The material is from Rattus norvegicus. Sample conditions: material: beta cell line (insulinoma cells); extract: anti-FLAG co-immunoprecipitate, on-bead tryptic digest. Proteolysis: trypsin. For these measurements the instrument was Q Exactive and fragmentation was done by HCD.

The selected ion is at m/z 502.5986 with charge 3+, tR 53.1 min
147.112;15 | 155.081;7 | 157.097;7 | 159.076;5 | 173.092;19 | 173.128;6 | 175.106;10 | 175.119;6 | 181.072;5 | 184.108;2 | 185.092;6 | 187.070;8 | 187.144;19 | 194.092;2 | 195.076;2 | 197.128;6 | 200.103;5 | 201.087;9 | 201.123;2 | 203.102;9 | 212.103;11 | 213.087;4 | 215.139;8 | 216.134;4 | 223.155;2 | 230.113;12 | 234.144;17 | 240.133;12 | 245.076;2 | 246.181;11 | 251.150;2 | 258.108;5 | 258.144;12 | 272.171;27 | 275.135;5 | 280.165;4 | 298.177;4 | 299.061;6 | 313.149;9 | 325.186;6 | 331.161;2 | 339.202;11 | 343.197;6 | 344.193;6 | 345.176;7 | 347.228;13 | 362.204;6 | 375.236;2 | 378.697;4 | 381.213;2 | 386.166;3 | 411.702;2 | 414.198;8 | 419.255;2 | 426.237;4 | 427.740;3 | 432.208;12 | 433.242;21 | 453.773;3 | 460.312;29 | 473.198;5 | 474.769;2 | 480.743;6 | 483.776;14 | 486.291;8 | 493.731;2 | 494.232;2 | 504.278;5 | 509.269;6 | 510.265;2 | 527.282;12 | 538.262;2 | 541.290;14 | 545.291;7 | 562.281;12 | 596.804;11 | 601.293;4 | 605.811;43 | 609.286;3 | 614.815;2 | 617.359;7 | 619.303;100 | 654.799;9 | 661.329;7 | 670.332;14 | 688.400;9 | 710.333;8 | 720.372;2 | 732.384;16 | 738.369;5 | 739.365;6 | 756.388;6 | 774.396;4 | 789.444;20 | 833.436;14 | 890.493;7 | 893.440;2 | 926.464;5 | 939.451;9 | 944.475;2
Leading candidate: TTQTLQTLGEAQSK [0.99]
Matched intensity: 40%
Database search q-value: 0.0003
Protein match: Myb-binding protein 1A (Mybbp1a, O35821)
Position in protein: 1062-1075
Stretches of unproven order: none
Matched peaks: 147.112: y_1+, 173.092: y_3-NH3++, 175.106: a_2+, 185.092: b_2-H2O+, 203.102: b_2+, 216.134: y_2-H2O+, 234.144: y_2+, 258.108: internal GEA, 313.149: b_3-H2O+, 325.186: internal QTL-H2O, 331.161: b_3+, 343.197: internal QTL, 344.193: y_3-H2O+, 345.176: y_3-NH3+, 362.204: y_3+, 386.166: internal GEAQ, 414.198: b_4-H2O+, 432.208: b_4+, 433.242: y_4+, 527.282: b_5-H2O+, 545.291: b_5+, 562.281: y_5+, 601.293: y_6-H2O+, 619.303: y_6+, 732.384: y_7+, 756.388: b_7-H2O+, 774.396: b_7+, 833.436: y_8+, 944.475: y_9-NH3+